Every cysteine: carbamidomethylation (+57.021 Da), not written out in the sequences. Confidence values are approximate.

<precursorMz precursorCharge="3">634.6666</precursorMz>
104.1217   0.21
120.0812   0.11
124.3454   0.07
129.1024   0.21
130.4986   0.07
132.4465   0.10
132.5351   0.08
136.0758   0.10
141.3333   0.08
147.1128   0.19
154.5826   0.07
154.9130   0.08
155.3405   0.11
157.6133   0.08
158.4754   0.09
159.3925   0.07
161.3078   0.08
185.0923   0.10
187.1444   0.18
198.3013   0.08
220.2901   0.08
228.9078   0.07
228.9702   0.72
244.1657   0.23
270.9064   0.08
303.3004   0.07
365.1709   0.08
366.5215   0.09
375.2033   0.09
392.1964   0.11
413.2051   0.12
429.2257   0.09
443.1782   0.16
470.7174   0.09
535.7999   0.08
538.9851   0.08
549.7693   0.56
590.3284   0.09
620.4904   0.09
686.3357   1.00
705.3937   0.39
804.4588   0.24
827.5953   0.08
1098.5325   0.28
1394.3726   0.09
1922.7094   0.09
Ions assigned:
* 129.10 = y1-H2O
* 136.08 = immonium Y
* 147.11 = y1
* 185.09 = PS internal
* 187.14 = a2
* 244.17 = y2
* 413.21 = VPSE internal
* 443.18 = PSEE internal
* 549.77 = y10++
* 686.34 = y6
* 705.39 = b6
* 804.46 = b7
* 1098.53 = y10
Best hit: TIKYQAVPSEVPSEEPK (90%)
Molecular formula: C85H136N20O29; Calculated mass: 1900.9782 Da; Precursor error: -0.1 ppm; Explained intensity: 52%; Bonds covered: 5 of 16; From protein: Eukaryotic translation initiation factor 2A (Eif2a, Q8BJW6); Species: Mus musculus

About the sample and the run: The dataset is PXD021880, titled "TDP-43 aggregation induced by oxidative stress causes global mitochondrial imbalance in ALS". The sample was prepared from Mus musculus. The enzyme used for digestion was trypsin. The instrument in this experiment was Q Exactive HF. The software merged each recognised isotope cluster into one peak at charge 1.